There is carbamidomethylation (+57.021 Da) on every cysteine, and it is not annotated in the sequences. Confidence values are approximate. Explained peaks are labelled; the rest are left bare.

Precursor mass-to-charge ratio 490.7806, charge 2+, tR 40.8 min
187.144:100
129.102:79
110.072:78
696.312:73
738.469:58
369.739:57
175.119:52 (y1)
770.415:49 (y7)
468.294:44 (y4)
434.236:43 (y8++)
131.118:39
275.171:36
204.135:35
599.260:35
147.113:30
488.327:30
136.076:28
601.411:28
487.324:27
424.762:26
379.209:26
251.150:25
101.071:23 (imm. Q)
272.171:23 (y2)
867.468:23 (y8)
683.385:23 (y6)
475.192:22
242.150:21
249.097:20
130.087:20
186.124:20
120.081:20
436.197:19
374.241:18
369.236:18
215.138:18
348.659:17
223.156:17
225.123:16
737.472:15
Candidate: IPSSQPVPR (0.99)
PTMs: none; Theoretical neutral mass: 979.5451 Da; Mass error: +1.6 ppm; Intensity explained: 21%; Bond coverage: 6 of 8; Source protein: HMG box domain-containing protein (DPMN_118337, A0A9D4JNE9); Neutral mass: 979.547 Da; Stretches of unproven order: S4-Q5, P6-V7
Apparently also in the isolation window: LQHIIVAGK, 2+, precursor 489.81. Ions: y1 147.11, y2 204.14, b2 242.15, y3 275.17, y4 374.24, b3 379.21, y5 487.32, y7 737.47

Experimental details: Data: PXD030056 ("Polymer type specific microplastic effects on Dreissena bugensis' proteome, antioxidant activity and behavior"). The sample was taken from Dreissena rostriformis bugensis. Sample details: material: digestive gland. Proteins were digested with trypsin. Which instrument? Q Exactive HF-X.